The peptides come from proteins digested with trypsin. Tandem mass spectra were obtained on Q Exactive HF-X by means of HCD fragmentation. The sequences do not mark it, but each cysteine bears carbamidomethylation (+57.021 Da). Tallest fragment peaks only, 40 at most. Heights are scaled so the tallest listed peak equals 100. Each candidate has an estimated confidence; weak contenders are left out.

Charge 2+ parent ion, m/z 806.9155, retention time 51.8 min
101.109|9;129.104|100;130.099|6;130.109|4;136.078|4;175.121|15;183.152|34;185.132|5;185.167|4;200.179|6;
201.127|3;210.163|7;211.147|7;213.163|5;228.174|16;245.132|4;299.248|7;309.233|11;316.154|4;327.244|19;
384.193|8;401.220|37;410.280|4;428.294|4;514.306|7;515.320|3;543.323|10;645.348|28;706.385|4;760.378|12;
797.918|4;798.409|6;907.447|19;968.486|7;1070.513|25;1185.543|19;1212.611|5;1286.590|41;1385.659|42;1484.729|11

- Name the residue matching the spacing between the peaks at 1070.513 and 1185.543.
  A difference of 115.030 is observed; it matches aspartate (D), residue mass 115.027.

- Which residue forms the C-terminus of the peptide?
  Arginine (R)

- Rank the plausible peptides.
  KVVTDYFDMIPER - almost certain

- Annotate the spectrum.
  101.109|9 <a1>;129.104|100 <none>;130.099|6 <none>;130.109|4 <none>;136.078|4 <imm. Y>;175.121|15 <y1>;183.152|34 <none>;185.132|5 <none>;185.167|4 <none>;200.179|6 <a2>;
201.127|3 <internal VT>;210.163|7 <b2-H2O>;211.147|7 <b2-NH3>;213.163|5 <none>;228.174|16 <b2>;245.132|4 <none>;299.248|7 <a3>;309.233|11 <b3-H2O>;316.154|4 <internal VTD>;327.244|19 <b3>;
384.193|8 <y3-NH3>;401.220|37 <y3>;410.280|4 <b4-H2O>;428.294|4 <b4>;514.306|7 <y4>;515.320|3 <none>;543.323|10 <b5>;645.348|28 <y5>;706.385|4 <b6>;760.378|12 <y6>;
797.918|4 <parent-H2O++>;798.409|6 <parent-NH3++>;907.447|19 <y7>;968.486|7 <b8>;1070.513|25 <y8>;1185.543|19 <y9>;1212.611|5 <b10>;1286.590|41 <y10>;1385.659|42 <y11>;1484.729|11 <y12>

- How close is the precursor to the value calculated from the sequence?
  The error is +12.2 ppm relative to the theoretical m/z of 806.9056.